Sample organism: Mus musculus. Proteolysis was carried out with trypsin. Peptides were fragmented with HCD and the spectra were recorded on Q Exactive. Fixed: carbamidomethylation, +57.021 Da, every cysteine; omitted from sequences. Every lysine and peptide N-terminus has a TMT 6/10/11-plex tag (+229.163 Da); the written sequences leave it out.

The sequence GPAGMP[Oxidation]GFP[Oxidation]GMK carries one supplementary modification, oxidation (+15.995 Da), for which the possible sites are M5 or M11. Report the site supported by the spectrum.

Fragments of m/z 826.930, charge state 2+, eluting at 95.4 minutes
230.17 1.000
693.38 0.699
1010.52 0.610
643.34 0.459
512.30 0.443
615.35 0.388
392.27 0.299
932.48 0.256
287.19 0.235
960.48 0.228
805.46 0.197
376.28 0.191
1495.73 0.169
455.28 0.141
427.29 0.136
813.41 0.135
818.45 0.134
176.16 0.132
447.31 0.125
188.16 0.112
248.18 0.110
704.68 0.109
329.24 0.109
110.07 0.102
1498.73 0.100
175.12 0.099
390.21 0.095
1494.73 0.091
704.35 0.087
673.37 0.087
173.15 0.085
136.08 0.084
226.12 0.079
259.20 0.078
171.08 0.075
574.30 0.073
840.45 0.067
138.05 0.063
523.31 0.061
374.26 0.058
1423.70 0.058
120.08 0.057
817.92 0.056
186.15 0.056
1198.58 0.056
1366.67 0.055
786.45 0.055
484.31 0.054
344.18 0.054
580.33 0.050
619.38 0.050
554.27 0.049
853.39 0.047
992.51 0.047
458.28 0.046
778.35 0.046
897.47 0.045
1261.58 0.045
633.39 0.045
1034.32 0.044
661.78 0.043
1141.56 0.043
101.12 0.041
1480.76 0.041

So it is M11: GPAGMP[Oxidation]GFP[Oxidation]GM[Oxidation]K. The signal assigned to b5 at 643.34, y4 at 693.38 and y7 at 1010.52 is compatible with M11 and not with M5.

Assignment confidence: fairly confident
Annotation: 376.28 [y1] | 523.31 [y2] | 580.33 [y3] | 693.38 [y4] | 840.45 [y5] | 897.47 [y6] | 1010.52 [y7] | 1141.56 [y8] | 1198.58 [y9] | 1366.67 [y11] | 287.19 [b1] | 455.28 [b3] | 512.30 [b4] | 643.34 [b5] | 813.41 [b7] | 960.48 [b8] | 259.20 [a1] | 427.29 [a3] | 484.31 [a4] | 615.35 [a5] | 932.48 [a8] | 817.92 [parent-18(2+)] | 171.08 [int. P[Oxidation]G] | 226.12 [int. PAG] | 120.08 [imm(F)] | 230.17 [whole tag]